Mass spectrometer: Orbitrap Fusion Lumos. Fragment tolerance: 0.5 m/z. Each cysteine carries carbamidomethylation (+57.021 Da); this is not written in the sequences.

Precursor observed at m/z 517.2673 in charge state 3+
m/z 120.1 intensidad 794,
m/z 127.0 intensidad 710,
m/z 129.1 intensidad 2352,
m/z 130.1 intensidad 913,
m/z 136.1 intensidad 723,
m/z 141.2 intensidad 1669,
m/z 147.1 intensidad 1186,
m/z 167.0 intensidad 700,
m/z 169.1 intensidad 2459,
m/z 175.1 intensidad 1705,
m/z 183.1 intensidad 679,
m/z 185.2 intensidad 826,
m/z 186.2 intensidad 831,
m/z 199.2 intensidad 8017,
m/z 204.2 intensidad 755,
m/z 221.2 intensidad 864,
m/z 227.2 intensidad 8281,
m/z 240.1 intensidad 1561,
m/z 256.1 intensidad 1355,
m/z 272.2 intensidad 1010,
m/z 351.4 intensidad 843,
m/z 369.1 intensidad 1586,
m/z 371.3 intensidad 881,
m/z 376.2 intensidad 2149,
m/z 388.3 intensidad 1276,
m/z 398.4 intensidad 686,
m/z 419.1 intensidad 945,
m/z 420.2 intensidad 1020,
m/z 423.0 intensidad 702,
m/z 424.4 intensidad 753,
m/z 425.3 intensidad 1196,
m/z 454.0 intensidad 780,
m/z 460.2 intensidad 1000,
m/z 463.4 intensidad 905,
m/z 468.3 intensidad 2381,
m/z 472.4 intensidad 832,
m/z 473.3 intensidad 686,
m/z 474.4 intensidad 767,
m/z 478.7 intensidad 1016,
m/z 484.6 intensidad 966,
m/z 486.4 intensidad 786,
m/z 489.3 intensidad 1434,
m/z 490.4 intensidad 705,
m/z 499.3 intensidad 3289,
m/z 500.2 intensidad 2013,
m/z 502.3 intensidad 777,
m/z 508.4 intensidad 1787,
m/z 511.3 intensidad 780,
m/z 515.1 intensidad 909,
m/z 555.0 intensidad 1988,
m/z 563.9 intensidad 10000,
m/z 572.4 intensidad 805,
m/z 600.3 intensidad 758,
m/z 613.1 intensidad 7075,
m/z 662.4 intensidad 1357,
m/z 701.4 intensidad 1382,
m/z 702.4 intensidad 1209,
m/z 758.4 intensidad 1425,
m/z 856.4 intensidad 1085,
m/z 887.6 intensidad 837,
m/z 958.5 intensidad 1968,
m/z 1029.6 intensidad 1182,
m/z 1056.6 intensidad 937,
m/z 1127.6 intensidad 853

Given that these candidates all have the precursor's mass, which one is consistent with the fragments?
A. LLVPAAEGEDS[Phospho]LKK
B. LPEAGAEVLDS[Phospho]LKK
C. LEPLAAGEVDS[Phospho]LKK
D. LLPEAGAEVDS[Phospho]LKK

A; LLVPAAEGEDS[Phospho]LKK.

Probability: 99%
Explained peaks: y1 147.1, y3 388.3, y7 856.4, y9 1056.6, y10 1127.6, y11^2 613.1, y12^2 662.4, b2 227.2, b8^2 376.2, y1-H2O 129.1, y3-NH3 371.3, y5-H3PO4 572.4, y6-H3PO4 701.4, y6-H3PO4^2 351.4, y7-H3PO4 758.4, y9-H3PO4 958.5, b10-H2O^2 489.3, a2 199.2, y11-H3PO4^2 or y10^2 563.9, p-H2O^3 511.3